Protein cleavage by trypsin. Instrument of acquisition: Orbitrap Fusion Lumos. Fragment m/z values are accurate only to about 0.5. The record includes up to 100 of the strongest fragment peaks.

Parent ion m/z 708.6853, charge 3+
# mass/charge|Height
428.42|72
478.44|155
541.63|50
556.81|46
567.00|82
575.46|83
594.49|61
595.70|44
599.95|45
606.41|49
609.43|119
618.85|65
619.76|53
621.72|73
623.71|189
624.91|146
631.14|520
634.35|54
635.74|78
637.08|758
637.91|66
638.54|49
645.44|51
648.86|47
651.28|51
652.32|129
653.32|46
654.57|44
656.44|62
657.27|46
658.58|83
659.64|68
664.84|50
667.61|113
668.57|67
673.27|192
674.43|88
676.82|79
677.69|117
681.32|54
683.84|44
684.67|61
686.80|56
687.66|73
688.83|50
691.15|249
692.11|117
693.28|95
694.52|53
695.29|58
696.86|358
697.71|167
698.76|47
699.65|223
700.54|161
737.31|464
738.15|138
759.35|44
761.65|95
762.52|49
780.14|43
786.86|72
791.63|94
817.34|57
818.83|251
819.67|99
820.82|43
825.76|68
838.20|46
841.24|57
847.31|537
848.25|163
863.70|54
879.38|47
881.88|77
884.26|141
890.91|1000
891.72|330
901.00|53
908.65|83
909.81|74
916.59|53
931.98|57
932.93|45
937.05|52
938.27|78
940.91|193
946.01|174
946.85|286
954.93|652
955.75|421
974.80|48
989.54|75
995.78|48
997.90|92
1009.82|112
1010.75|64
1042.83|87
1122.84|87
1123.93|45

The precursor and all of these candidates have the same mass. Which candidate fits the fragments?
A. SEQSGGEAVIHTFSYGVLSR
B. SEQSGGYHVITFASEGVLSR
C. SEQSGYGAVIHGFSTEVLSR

Selected: C, SEQSGYGAVIHGFSTEVLSR. Count the b and y ions that match: 7 for A, 8 for B and 18 for C.

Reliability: 99%
Ion assignments: 791.63 y7; 567.00 y10^2; 623.71 y11^2; 673.27 y12^2; 737.31 y14^2; 818.83 y15^2; 847.31 y16^2; 890.91 y17^2; 954.93 y18^2; 637.08 y18^3; 652.32 b6; 879.38 b9; 667.61 b13^2; 761.65 b15^2; 653.32 b6 M+1